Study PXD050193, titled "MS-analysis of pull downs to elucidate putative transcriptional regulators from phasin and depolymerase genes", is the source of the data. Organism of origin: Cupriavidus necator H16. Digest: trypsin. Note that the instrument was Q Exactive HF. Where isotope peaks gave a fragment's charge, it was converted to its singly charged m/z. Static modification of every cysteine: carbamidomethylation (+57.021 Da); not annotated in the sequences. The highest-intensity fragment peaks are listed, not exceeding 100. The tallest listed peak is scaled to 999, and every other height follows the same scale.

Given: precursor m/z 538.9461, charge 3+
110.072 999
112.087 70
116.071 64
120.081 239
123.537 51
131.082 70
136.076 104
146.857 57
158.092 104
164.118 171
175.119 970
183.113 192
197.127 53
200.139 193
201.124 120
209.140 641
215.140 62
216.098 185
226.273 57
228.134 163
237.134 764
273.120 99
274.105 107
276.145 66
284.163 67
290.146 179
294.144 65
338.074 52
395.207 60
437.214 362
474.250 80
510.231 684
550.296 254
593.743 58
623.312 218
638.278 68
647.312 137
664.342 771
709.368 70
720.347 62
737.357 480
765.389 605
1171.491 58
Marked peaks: y1 = 175.12, y2 = 290.15, y3 = 437.21, y4 = 550.30, y5 = 664.34, y6 = 765.39, b2 = 237.13, b4 = 395.21, b5 = 510.23, b6 = 623.31, b7 = 737.36, y1-NH3 = 158.09, y2-NH3 = 273.12, y5-NH3 = 647.31, a2 = 209.14, internal LT-H2O = 197.13, internal LN-CO = 200.14, internal LT = 215.14, internal TN = 216.10, internal LN = 228.13, internal SAD = 274.11, imm(H) = 110.07, imm(R-NH3) = 112.09, imm(F) = 120.08
Leading candidate: HVSADLNLTNLFDR (99%)
Modified residues: none
Chemical formula: C70H111N21O23
Error: +0.2 ppm
Share of listed intensity explained: 85%
Backbone bonds with an ion: 11 of 13
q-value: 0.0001
Taxon: Cupriavidus necator
Residues the ladder does not order: H1-V2, S3-A4